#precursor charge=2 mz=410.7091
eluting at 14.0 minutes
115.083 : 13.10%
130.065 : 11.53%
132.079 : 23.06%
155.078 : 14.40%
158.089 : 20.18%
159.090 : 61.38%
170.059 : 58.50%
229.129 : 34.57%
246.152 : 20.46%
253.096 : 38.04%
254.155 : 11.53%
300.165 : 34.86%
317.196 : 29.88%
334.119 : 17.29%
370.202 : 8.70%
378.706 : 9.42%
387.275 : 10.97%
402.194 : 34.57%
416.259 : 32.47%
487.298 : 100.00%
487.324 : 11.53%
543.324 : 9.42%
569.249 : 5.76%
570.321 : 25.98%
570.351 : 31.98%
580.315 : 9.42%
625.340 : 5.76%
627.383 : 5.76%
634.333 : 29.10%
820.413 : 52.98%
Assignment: WM[+15.9949]AVAAR [secure, 99%]
Mods: oxidation on M2
Elemental formula: C36H57N11O9S
Calculated mass: 819.4061 Da
Bond coverage: 5 of 6
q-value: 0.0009
Residues the ladder does not order: A6-R7
Assigned peaks: 246.152 y2 +AR, 317.196 y3 +A, 416.259 y4 +V, 487.298 y5 +A, 634.333 y6 +M[+15.9949], 334.119 b2 +WM[+15.9949], 229.129 y2-NH3, 300.165 y3-NH3, 402.194 precursor-NH3++, 820.413 precursor, 159.090 Imm-W

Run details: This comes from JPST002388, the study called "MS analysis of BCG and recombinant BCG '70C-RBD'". Sample details: organism: Mycobacterium bovis BCG; medium: Sauton medium; extract: SDS-PAGE gel band, in-gel trypsin digest. The enzyme used for digestion was trypsin. MS used: TripleTOF 5600.